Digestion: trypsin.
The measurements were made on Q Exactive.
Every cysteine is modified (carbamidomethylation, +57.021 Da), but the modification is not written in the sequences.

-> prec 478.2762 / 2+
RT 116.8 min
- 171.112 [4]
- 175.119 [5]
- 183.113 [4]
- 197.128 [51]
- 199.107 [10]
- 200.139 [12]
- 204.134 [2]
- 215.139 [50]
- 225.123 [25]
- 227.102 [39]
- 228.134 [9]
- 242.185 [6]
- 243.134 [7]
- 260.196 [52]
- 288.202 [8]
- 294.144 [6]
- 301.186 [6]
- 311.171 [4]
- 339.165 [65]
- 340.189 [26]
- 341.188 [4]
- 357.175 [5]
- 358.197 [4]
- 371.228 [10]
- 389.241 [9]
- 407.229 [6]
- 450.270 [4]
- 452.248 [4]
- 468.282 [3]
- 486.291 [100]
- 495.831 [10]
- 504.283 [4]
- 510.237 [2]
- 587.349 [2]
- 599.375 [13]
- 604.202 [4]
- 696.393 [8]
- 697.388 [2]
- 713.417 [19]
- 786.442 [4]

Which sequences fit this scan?
ELNLPELK
Assignment confidence: 99%

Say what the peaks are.
260.196 [y2]; 389.241 [y3]; 486.291 [y4]; 599.375 [y5]; 713.417 [y6]; 243.134 [b2]; 357.175 [b3]; 242.185 [y2-H2O]; 371.228 [y3-H2O]; 468.282 [y4-H2O]; 696.393 [y6-NH3]; 225.123 [b2-H2O]; 339.165 [b3-H2O]; 452.248 [b4-H2O]; 215.139 [a2]; 199.107 [PE-CO internal]; 200.139 [LN-CO internal]; 227.102 [PE internal]; 228.134 [LN internal]; 340.189 [LPE internal]

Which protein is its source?
L-glutamate/L-aspartate-binding protein (PA1342, Q9I402), residues 78 to 85.

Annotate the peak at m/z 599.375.
The identity of the m/z 599.375 peak is y5: the last 5 residues (LPELK), charge 1+.